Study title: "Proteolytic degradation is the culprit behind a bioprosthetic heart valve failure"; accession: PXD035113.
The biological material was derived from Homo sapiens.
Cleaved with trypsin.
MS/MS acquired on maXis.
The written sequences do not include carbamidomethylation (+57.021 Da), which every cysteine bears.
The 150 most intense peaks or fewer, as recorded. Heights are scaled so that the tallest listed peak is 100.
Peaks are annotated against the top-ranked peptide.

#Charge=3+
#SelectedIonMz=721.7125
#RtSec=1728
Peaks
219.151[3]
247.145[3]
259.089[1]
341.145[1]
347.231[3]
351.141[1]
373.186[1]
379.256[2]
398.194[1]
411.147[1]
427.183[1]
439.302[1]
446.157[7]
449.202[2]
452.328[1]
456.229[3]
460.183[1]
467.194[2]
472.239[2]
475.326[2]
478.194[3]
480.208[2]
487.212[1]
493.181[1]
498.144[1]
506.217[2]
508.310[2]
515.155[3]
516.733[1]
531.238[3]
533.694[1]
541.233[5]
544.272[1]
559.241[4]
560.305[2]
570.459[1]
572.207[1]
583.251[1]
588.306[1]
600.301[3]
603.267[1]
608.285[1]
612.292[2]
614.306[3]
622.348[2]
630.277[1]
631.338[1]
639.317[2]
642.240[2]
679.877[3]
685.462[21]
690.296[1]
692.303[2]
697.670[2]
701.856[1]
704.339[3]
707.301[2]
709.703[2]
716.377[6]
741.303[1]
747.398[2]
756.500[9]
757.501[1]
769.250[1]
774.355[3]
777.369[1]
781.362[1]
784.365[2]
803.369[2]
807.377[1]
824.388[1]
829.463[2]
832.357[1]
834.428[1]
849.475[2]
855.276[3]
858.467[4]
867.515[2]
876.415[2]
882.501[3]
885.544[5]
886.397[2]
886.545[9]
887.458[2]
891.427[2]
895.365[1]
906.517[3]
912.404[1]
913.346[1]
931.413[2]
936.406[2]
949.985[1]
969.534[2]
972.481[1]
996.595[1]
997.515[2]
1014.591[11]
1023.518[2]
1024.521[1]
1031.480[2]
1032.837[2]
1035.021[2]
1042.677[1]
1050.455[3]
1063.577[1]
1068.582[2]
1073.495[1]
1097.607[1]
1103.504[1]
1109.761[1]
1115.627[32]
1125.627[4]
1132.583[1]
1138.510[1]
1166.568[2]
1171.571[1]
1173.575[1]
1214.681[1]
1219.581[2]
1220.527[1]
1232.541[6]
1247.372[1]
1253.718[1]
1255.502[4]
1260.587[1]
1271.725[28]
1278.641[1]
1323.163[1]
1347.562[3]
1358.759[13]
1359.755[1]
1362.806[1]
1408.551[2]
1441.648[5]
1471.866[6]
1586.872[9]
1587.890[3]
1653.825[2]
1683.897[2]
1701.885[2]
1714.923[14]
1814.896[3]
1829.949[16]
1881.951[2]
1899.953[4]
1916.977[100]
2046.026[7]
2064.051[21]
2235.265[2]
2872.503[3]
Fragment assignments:
mz,ion
219.151,a2
247.145,b2
347.231,y3
427.183,internal-EEAP
449.202,b4
452.328,internal-PLKL
475.326,y4
506.217,b5
679.877,y13²⁺
685.462,y6
692.303,b7
756.500,y7
757.501,y7 M+1
829.463,y16²⁺
885.544,y8
931.413,b10-H2O
949.985,y19-H2O²⁺
1014.591,y9
1023.518,y20-H2O²⁺
1031.480,b11-NH3
1097.607,y10-H2O
1115.627,y10
1253.718,y12-H2O
1260.587,b13-H2O
1271.725,y12
1358.759,y13
1359.755,y13 M+1
1471.866,y14
1586.872,y15
1714.923,y17
1829.949,y18
1899.953,y19-NH3
1916.977,y19
2046.026,y20-H2O
2064.051,y20
Putative peptide: VFSN[Deamidated]GADLSGVTEEAPLKLSK [very likely]
Modifications: deamidation on N4 | Precursor mass error: +2.3 ppm | Explained intensity: 59% | Cleavages seen: 16 of 20 | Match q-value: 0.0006 | Source protein: Alpha-1-antitrypsin (SERPINA1, P01009) | Position in protein: 335-355 | Protein's organism: Homo sapiens | Measured neutral mass: 2162.116 Da